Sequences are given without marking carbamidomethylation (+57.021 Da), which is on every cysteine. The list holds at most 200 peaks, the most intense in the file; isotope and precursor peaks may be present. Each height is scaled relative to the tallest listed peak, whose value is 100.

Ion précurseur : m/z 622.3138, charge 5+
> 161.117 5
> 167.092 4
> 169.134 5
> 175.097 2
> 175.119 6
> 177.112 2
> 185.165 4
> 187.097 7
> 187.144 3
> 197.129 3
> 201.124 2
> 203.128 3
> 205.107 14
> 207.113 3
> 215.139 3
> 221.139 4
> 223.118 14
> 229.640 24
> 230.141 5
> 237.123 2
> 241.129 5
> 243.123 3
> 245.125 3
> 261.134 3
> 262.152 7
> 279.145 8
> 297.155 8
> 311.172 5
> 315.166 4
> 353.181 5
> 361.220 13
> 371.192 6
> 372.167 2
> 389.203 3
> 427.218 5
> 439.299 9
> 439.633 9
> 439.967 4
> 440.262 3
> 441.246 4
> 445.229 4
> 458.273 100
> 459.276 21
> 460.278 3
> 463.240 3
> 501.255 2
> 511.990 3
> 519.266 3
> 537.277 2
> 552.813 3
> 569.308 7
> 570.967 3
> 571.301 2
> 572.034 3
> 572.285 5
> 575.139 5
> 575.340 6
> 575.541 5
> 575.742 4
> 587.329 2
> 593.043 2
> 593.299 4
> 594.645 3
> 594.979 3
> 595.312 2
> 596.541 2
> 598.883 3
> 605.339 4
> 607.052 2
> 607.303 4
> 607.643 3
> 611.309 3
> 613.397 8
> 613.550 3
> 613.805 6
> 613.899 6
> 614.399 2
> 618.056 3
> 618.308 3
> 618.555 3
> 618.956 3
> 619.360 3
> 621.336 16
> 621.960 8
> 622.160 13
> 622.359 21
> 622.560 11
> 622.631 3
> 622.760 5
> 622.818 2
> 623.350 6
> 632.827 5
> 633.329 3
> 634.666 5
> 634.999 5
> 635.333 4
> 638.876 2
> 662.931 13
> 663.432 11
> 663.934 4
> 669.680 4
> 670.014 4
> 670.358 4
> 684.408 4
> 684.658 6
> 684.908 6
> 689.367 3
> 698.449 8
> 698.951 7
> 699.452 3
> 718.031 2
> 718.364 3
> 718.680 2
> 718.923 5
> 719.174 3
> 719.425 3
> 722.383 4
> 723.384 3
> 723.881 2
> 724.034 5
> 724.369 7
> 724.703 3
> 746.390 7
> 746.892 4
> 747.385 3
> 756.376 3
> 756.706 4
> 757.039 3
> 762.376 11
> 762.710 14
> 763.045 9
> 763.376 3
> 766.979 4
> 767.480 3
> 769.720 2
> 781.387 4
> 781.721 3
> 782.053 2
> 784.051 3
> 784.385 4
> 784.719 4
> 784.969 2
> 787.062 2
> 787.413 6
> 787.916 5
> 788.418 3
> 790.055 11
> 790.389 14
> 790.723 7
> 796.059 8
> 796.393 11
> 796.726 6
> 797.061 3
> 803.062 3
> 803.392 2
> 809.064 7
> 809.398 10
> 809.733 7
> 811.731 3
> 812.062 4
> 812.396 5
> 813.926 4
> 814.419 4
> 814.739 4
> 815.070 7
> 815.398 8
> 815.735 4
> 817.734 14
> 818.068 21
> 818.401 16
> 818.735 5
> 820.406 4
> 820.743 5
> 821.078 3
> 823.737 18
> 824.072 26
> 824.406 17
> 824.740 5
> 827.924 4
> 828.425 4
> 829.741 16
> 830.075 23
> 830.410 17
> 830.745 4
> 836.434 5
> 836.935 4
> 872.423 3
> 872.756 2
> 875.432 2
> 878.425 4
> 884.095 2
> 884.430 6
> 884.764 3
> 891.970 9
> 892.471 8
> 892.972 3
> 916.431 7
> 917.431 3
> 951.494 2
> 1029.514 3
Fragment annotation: y1 +R at 175.119; y2 +S at 262.152; y3 +V at 361.220; y4 +P at 458.273; y4++ at 229.640; y5++ +Y at 311.172; y6 +T at 722.383; b5 at 619.360; b9++ at 552.813; b10++ +C at 632.827; b11++ +L at 689.367; b12++ +N at 746.390; b13++ +Y at 827.924; b14++ +K at 891.970; b16+++ +HS at 669.680; b17+++ +Y at 724.034; b18+++ +D at 762.376; b19+++ +T at 796.059; b20+++ +T at 829.741; b21+++ +Y at 884.095; y2-NH3 at 245.125; y4-H2O at 440.262; y4-NH3 at 441.246; y6-NH3++ at 353.181; b15-H2O++ at 951.494; a2 at 185.165; y4++ M+1 at 230.141; y4 M+1 at 459.276; y4 M+2 at 460.278; b10++ M+1 at 633.329; b16+++ M+1 at 670.014; y6 M+1 at 723.384; b17+++ M+1 at 724.369; b17+++ M+2 at 724.703; b12++ M+1 at 746.892; b18+++ M+1 at 762.710; b18+++ M+2 at 763.045; b18+++ M+3 at 763.376; b19+++ M+1 at 796.393; b19+++ M+2 at 796.726; b19+++ M+3 at 797.061; b13++ M+1 at 828.425; b20+++ M+1 at 830.075; b20+++ M+2 at 830.410; b20+++ M+3 at 830.745; b21+++ M+1 at 884.430; b21+++ M+2 at 884.764; b14++ M+1 at 892.471; b14++ M+2 at 892.972
Proposed sequence: VLSRYLRSECLNYKHSYDTTYPVSR
ID confidence: secure
Mods: only the fixed ones; Elemental formula: C137H211N39O42S; Theoretical neutral mass: 3106.5295 Da; Mass error: +1.0 ppm; Explained intensity: 35%; Backbone bonds with an ion: 16 of 24; Taxon: Drosophila melanogaster; Observed mass: 3106.533 Da; Order not fixed by the main ion series: V1-Y5, L6-E9, H15-S16

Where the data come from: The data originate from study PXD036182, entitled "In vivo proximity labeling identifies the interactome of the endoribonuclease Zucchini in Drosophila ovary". Sample from Drosophila melanogaster. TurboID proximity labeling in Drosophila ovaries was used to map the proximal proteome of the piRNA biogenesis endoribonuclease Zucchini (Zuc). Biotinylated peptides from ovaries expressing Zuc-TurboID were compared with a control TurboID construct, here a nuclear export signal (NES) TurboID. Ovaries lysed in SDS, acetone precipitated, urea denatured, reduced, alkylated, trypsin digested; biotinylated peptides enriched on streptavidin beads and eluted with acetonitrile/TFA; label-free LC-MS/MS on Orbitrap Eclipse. Conditions of this sample: material: ovary; genotype: transgenic Zucchini-TurboID; treatment: bait: Zucchini-TurboID; extract: streptavidin-enriched biotinylated peptides. The peptides come from proteins digested with trypsin. How were the spectra acquired? On Orbitrap Eclipse, using HCD.